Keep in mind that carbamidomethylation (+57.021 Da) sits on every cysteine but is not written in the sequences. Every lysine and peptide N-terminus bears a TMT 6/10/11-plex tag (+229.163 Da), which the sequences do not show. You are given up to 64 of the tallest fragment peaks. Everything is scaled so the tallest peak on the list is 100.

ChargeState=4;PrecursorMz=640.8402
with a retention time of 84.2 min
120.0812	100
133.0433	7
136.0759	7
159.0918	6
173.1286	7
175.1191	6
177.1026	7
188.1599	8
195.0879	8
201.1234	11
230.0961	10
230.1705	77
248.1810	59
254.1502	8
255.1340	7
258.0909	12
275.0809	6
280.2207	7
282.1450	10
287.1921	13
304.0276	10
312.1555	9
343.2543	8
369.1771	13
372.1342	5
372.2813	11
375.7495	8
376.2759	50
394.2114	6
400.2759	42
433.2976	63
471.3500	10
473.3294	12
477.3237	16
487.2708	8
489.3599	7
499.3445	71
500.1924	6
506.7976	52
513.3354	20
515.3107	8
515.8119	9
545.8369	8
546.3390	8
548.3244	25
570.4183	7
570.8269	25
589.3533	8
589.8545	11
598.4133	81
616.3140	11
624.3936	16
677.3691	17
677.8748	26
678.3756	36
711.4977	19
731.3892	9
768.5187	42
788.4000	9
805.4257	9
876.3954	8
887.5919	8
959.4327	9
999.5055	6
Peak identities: 376.2759 -> y1 +K | 433.2976 -> y2 +G | 548.3244 -> y3 +N(+0.98) | 677.3691 -> y4 +E | 805.4257 -> y5 +Q | 999.5055 -> y7 +GH | 287.1921 -> b1 +G | 400.2759 -> b2 +L | 499.3445 -> b3 +V | 598.4133 -> b4 +V | 711.4977 -> b5 +L | 768.5187 -> b6 +G | 788.4000 -> y5-NH3 | 394.2114 -> y5-H2O²⁺ | 372.2813 -> a2 | 471.3500 -> a3 | 570.4183 -> a4 | 195.0879 -> internal-GH | 230.0961 -> internal-PC-CO | 258.0909 -> internal-PC | 275.0809 -> internal-CN | 372.1342 -> internal-PCN | 500.1924 -> internal-PCNQ | 120.0812 -> immonium F | 133.0433 -> immonium C(cam) | 230.1705 -> whole tag
Best candidate: GLVVLGFPCNQFGHQEN(+0.98)GK 0.99
Formula: C109[13C]8H180N28[15N]2O32S; Calculated monoisotopic mass: 2559.3310 Da; Precursor mass error: +0.3 ppm; Intensity explained: 59%; Bond coverage: 12 of 18; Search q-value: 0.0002; Precursor neutral mass: 2559.332 Da; Order not shown by the fragments: F7-F12, G13-H14

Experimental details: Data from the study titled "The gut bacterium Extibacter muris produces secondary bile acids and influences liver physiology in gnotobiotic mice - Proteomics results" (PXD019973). The biological material was derived from Mus musculus. Experimental condition: material: liver. Enzyme used for proteolysis: trypsin. Tandem mass spectra were obtained on Q Exactive HF.